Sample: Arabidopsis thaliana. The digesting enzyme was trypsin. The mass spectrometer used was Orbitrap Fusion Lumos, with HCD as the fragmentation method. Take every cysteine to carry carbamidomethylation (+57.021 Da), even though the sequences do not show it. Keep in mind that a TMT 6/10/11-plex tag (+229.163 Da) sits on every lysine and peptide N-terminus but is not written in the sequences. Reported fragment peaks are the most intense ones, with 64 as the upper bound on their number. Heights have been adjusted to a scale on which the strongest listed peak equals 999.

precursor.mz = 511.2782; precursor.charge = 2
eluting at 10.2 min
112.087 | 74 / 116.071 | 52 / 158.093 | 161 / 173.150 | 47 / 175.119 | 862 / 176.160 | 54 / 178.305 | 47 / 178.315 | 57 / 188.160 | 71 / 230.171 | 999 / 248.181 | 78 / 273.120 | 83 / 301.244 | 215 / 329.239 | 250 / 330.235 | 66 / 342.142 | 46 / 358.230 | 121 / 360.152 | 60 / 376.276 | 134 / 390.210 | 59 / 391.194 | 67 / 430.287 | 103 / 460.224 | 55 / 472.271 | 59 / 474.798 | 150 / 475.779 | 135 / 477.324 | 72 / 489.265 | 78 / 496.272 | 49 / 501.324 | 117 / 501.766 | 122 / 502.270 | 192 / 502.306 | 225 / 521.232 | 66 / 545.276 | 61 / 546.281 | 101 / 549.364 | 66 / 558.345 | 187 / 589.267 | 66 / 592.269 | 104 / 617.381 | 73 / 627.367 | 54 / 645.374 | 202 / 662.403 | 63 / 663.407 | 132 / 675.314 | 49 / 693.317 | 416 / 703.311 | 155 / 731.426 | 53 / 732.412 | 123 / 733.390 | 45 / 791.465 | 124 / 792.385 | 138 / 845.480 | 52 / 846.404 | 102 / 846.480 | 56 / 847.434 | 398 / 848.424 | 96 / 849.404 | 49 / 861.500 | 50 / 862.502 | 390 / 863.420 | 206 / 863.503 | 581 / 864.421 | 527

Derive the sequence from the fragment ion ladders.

Precursor m/z = 511.2782, charge = 2+, neutral mass = 1020.542 Da.

y ladder (C-terminus first), start = water + proton (19.018):
y1 175.119: +156.101 = R
y(n) 521.232: +346.113 = a gap that could be C(+57.02) + W
y(n) 592.269: +71.037 = A
y(n) 693.317: +101.048 = T
Last y -> MH+ (whole peptide): 328.23 = V with the terminal +229.16

The b series goes from the N-terminus, and its starting value is a proton (1.007):
b1 329.239: +328.232 = V with the terminal +229.16
b2 430.287: +101.048 = T
b3 501.324: +71.037 = A
b4 558.345: +57.021 = G
b5 645.374: +87.029 = S
b6 732.412: +87.038 = S
b7 847.434: +115.022 = D
From the end of the b ladder to the whole peptide (MH+, less water): 156.10 = R

Matched to VTAGSSDR, 1020.540 Da calc.

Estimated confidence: 0.99
Peak identities:
- 175.12: y1 +R
- 521.23: y5
- 592.27: y6 +A
- 693.32: y7 +T
- 329.24: b1 +V
- 430.29: b2 +T
- 501.32: b3 +A
- 558.35: b4 +G
- 645.37: b5 +S
- 732.41: b6 +S
- 847.43: b7 +D
- 158.09: y1-NH3
- 273.12: y2-NH3
- 360.15: y3-NH3
- 627.37: b5-H2O
- 301.24: a1
- 617.38: a5
- 502.27: parent-H2O++
- 112.09: imm R-NH3
- 230.17: whole tag